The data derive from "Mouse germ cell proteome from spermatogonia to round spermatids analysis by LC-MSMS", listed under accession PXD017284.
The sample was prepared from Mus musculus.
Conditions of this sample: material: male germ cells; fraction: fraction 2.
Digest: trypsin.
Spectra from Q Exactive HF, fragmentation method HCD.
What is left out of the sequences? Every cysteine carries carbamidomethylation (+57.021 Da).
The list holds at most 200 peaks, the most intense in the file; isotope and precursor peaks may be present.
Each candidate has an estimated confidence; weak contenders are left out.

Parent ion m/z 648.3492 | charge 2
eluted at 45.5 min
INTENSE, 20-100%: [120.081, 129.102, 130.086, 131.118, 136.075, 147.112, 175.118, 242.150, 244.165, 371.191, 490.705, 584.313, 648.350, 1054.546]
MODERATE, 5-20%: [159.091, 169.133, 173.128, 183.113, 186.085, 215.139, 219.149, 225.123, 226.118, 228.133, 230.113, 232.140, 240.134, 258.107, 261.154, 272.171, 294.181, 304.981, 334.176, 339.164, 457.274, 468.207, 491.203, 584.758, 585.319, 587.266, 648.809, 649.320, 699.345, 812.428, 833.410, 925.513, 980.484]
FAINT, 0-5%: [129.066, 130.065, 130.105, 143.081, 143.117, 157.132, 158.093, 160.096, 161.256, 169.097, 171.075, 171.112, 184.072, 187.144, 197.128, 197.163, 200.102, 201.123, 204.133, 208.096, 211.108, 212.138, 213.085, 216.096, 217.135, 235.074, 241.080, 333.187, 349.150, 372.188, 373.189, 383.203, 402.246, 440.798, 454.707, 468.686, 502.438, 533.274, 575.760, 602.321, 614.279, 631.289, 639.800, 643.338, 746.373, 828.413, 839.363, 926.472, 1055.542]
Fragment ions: 175.118 y1 +R; 584.313 y5; 699.345 y6 +D; 812.428 y7 +L; 925.513 y8 +L; 1054.546 y9 +E; 242.150 b2 +LQ; 371.191 b3 +E; 158.093 y1-17; 383.203 y3-17; 225.123 b2-17; 648.350 prec(2+); 585.319 y5+i; 1055.542 y9+i
First choice: LQELLDPSPQR
Est. probability: 0.99
Formula: C56H94N16O19 | Precursor neutral mass: 1294.684 Da